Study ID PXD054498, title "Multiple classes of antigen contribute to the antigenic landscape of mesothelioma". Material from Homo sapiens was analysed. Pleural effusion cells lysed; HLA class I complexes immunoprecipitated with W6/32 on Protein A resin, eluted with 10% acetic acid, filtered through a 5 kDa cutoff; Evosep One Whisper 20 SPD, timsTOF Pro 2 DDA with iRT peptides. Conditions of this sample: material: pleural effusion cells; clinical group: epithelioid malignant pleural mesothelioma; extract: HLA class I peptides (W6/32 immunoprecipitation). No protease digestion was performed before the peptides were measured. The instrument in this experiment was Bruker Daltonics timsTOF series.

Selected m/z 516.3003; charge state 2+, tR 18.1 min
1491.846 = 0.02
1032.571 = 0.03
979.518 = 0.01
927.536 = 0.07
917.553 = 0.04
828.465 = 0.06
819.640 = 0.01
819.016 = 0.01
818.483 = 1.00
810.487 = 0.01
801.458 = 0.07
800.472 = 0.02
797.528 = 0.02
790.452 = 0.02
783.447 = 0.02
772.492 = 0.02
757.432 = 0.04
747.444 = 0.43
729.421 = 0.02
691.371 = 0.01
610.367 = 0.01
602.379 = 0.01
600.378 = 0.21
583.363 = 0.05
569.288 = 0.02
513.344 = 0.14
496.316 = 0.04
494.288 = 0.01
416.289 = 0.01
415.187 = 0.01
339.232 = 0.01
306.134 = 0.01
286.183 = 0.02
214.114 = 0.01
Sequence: NVAFSPLKR (prob. 99%)
Modified residues: none; Elemental formula: C47H78N14O12; Calculated monoisotopic mass: 1030.5924 Da; Error: -6.1 ppm; Bonds covered: 6 of 8; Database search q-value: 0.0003; Taxon: Homo sapiens; Observed mass: 1030.586 Da; Residues whose order the peaks leave open: L7-R9
Fragment annotation: 214.114 = b2; 286.183 = y2-17; 339.232 = internal-PLK; 415.187 = b4-17; 416.289 = y3; 496.316 = y4-17; 513.344 = y4; 583.363 = y5-17; 600.378 = y5; 729.421 = y6-18; 747.444 = y6; 800.472 = y7-18; 801.458 = y7-17; 818.483 = y7; 917.553 = y8